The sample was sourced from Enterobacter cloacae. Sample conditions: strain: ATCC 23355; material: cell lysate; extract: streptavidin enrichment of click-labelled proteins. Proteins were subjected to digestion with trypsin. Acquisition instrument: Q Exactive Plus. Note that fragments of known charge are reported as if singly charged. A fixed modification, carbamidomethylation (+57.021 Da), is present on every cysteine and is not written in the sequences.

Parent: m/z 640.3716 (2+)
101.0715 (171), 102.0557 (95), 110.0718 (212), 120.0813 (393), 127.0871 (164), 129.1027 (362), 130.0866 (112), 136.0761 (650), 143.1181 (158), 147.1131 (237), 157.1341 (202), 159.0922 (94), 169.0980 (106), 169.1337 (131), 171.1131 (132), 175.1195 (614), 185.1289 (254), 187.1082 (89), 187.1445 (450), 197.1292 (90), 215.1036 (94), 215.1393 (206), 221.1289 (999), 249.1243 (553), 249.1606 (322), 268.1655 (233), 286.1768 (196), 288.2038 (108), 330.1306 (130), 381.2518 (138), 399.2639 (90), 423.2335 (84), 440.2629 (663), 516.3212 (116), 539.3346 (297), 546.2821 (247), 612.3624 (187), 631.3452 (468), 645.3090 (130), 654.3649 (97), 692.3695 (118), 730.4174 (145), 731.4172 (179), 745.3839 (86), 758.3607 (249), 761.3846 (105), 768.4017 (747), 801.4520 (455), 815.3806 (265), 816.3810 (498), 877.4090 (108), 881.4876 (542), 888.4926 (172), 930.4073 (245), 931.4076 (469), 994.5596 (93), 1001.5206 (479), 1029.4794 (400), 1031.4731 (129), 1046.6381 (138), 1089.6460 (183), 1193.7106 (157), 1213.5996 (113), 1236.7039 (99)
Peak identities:
y7: 768.40
y4: 440.26
y1: 175.12
y8: 881.49
y5: 539.33
b2: 185.13
b3-H2O: 268.17
a2: 157.13
b3: 286.18
b4-H2O: 381.25
y6: 654.36
b4: 399.26
y4-NH3: 423.23
Call: LATLINDVPPAR, probability 0.99
Calculated monoisotopic mass: 1278.7296 Da; Matched intensity: 26%; Bond coverage: 8 of 11; Protein: Poly(A) polymerase I (pcnB, A0A4Q2EAC4); Order not shown by the fragments: L1-A2, P9-A11